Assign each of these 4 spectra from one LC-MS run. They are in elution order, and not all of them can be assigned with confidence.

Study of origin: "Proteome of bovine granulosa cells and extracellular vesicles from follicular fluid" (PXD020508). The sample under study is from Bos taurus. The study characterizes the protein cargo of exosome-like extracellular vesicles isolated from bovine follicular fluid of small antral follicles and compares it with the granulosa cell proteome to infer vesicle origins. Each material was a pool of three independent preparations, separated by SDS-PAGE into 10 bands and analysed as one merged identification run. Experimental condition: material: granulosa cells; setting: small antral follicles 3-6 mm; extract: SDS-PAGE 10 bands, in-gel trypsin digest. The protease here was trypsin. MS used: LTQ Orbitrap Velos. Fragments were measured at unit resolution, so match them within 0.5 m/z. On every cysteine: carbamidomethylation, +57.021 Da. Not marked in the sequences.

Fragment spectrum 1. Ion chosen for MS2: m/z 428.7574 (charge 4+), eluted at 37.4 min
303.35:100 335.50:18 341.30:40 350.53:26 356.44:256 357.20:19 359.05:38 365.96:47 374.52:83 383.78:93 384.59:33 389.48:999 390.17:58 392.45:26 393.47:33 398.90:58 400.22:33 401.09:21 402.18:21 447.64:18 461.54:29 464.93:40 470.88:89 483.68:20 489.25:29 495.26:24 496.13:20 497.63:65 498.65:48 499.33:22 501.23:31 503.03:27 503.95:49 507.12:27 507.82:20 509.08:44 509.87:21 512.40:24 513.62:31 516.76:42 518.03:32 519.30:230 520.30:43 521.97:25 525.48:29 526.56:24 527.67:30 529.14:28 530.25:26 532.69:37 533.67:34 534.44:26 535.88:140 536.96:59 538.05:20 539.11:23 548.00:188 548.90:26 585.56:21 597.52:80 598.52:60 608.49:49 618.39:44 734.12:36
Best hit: IRVKPDKTGVVTDGVK (prob. 99%)
Peak identities:
mz,ion
519.30,y_5
548.00,b_10²⁺
303.35,y_3
470.88,b_13³⁺
597.52,b_11²⁺
618.39,y_6
520.30,y_5 M+1

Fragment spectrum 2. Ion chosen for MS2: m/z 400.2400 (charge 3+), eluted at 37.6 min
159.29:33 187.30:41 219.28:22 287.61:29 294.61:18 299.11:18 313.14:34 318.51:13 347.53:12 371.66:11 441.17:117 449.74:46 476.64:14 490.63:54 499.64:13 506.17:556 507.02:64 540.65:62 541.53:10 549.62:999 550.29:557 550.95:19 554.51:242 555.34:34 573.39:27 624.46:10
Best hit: WLRPELRTK (prob. 55%)
Peak identities:
mz,ion
441.17,y_7-H2O²⁺

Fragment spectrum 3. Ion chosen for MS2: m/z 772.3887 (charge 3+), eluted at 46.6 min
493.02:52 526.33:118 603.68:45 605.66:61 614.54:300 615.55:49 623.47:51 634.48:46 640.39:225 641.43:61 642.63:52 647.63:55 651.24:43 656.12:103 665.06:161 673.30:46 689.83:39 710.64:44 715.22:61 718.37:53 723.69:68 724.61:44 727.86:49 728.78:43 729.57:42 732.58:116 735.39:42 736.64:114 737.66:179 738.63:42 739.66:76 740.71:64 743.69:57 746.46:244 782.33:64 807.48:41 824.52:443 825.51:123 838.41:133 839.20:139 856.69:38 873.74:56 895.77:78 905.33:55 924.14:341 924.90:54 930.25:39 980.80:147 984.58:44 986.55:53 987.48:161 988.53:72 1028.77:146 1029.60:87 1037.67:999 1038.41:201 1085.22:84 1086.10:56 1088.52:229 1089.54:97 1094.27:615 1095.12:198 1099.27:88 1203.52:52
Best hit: KLNITREEQDTYALNSYTR (prob. 99%)
Peak identities:
mz,ion
1037.67,y_17²⁺
1094.27,y_18²⁺
824.52,y_7
924.14,y_15²⁺
614.54,b_10²⁺
746.46,b_12²⁺
1088.52,y_9
640.39,y_5
737.66,b_12-H2O²⁺
987.48,y_8
665.06,b_11²⁺
980.80,y_16²⁺
1028.77,y_17-H2O²⁺
838.41,b_14²⁺
825.51,y_7 M+1
526.33,y_4
656.12,b_11-H2O²⁺
1089.54,y_9 M+1
1085.22,y_18-H2O²⁺
988.53,y_8 M+1
641.43,y_5 M+1
984.58,b_8
735.39,y_6-H2O
807.48,y_7-NH3

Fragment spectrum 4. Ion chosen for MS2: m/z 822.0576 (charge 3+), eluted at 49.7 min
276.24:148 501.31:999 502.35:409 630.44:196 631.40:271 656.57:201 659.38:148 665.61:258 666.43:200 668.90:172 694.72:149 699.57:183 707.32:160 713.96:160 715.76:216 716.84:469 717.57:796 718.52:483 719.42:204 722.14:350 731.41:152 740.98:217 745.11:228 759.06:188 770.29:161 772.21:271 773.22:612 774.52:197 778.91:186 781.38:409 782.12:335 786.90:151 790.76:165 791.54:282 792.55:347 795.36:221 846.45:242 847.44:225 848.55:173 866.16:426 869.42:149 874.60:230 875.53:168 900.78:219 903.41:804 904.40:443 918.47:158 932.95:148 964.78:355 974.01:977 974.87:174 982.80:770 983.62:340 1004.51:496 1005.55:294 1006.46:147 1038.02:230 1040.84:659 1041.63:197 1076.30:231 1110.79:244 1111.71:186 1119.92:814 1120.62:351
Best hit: IISANGCKVDNSSLTGESEPQTR with an M+1 precursor (prob. 90%)
Peak identities:
mz,ion
501.31,y_4
903.41,y_8
717.57,y_6 or y_20³⁺
982.80,y_18²⁺
1004.51,y_9
904.40,y_8 M+1
781.38,b_15²⁺
502.35,y_4 M+1
1005.55,y_9 M+1
846.45,y_7
630.44,y_5 or b_12²⁺
276.24,y_2